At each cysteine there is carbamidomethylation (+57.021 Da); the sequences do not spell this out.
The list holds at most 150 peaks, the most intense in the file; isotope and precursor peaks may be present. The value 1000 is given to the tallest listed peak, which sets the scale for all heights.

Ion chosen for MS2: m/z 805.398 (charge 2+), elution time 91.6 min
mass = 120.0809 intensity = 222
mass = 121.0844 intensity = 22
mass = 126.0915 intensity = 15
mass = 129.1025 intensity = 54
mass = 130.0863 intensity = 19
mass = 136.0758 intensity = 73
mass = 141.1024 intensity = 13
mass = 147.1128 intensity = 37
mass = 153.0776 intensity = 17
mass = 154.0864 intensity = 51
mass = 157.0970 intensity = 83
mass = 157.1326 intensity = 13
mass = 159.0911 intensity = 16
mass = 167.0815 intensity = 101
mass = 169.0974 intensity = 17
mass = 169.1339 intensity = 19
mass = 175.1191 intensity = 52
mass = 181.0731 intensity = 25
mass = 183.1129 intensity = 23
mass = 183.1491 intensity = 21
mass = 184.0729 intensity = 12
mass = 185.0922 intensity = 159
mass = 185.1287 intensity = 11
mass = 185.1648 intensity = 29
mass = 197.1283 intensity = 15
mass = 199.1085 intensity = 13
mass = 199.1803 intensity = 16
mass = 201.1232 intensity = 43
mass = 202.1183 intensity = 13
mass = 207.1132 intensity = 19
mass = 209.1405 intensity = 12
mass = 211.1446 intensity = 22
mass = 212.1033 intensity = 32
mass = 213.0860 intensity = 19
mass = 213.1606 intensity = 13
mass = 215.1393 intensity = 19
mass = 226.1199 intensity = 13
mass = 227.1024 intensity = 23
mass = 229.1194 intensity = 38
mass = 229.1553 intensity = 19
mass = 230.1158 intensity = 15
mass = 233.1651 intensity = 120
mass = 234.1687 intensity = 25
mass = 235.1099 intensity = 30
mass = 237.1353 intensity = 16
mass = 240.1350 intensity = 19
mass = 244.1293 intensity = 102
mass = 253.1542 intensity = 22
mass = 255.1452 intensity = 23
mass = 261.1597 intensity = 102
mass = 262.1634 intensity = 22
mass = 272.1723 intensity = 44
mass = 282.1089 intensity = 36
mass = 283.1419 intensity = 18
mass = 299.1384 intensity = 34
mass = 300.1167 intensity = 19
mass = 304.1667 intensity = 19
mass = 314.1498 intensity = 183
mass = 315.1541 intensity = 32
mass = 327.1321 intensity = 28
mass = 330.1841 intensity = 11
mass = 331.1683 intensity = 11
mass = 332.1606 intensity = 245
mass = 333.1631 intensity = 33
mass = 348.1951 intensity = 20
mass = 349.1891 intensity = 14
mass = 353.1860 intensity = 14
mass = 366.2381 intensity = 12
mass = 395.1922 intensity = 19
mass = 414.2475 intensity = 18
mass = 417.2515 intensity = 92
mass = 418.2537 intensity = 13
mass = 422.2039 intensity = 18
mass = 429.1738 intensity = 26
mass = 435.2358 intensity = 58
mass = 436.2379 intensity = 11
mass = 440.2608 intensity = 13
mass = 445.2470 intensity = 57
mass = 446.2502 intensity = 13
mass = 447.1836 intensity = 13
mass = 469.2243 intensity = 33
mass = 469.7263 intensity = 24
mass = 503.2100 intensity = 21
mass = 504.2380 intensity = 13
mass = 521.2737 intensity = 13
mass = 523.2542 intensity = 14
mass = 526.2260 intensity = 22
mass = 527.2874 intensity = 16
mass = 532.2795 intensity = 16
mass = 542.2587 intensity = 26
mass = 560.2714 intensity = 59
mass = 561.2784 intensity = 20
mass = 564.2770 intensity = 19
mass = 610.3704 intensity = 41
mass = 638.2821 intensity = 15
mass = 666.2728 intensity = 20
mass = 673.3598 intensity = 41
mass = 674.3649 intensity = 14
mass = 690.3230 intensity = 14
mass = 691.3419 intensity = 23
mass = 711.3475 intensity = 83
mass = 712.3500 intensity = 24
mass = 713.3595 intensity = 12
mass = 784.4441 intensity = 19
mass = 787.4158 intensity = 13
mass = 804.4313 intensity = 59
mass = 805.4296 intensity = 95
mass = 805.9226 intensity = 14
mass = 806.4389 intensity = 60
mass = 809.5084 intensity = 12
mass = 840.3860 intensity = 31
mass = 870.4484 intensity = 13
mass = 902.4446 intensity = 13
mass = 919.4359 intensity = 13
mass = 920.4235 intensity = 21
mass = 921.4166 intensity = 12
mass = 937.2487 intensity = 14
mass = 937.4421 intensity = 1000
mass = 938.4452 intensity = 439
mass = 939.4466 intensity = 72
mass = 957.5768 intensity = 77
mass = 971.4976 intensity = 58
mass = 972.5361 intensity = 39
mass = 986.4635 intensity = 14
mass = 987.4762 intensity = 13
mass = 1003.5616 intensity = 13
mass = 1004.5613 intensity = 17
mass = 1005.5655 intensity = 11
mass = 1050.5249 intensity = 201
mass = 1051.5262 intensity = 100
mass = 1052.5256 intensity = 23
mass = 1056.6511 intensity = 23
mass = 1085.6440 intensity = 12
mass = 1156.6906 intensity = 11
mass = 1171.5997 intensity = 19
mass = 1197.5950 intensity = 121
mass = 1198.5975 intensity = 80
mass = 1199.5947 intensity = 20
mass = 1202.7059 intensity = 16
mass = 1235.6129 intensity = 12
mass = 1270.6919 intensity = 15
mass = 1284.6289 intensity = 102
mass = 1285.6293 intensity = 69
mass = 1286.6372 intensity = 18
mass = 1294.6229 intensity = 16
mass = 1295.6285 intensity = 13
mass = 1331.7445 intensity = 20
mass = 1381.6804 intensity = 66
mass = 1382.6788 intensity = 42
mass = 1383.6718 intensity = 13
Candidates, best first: {"LDPSFLPEFEYPR": "99%"}
Modifications: none
Explained intensity: 72%
Backbone bonds with an ion: 11 of 12
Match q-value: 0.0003
From protein: NAD-specific glutamate dehydrogenase (GDH2, A0ABP0DYH8)
Protein positions: 544-556
Fragment ions: 120.08 -> imm(F) | 121.08 -> imm(F) 13C | 136.08 -> imm(Y) | 157.10 -> internal-PS-28 | 167.08 -> internal-PS-18 | 175.12 -> y1 | 183.15 -> internal-LP-28 | 185.09 -> internal-PS | 199.11 -> internal-PE-28 | 201.12 -> a2 | 207.11 -> internal-SF-28 | 211.14 -> internal-LP | 213.09 -> internal-DP | 227.10 -> internal-PE | 229.12 -> b2 | 233.17 -> internal-FL-28 | 234.17 -> internal-FL-28 13C | 235.11 -> internal-SF | 255.15 -> y2-17 | 261.16 -> internal-FL | 262.16 -> internal-FL 13C | 272.17 -> y2 | 282.11 -> internal-DPS-18 | 300.12 -> internal-DPS | 314.15 -> internal-PSF-18 | 315.15 -> internal-PSF-18 13C | 330.18 -> internal-SFL-18 | 332.16 -> internal-PSF | 333.16 -> internal-PSF 13C | 348.20 -> internal-SFL | 395.19 -> b4-18 | 435.24 -> y3 | 436.24 -> y3 13C | 445.25 -> internal-PSFL | 446.25 -> internal-PSFL 13C | 469.22 -> y7^2+ | 469.73 -> y7^2+ 13C | 532.28 -> a5 | 542.26 -> b5-18 | 560.27 -> b5 | 561.28 -> b5 13C | 564.28 -> y4 | 666.27 -> internal-PEFEY | 673.36 -> b6 | 674.36 -> b6 13C | 691.34 -> y11^2+ | 711.35 -> y5 | 712.35 -> y5 13C | 713.36 -> y5 13C2 | 840.39 -> y6 | 919.44 -> y7-18 | 920.42 -> y7-17 | 937.44 -> y7 | 938.45 -> y7 13C | 939.45 -> y7 13C2 | 1050.52 -> y8 | 1051.53 -> y8 13C | 1052.53 -> y8 13C2 | 1197.60 -> y9 | 1198.60 -> y9 13C | 1199.59 -> y9 13C2 | 1284.63 -> y10 | 1285.63 -> y10 13C | 1286.64 -> y10 13C2 | 1381.68 -> y11 | 1382.68 -> y11 13C | 1383.67 -> y11 13C2

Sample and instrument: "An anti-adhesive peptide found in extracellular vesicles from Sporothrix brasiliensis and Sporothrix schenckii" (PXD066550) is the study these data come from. Species sampled: Sporothrix sp. Digestion of the proteins employed trypsin. These are HCD spectra acquired on Orbitrap Exploris 480.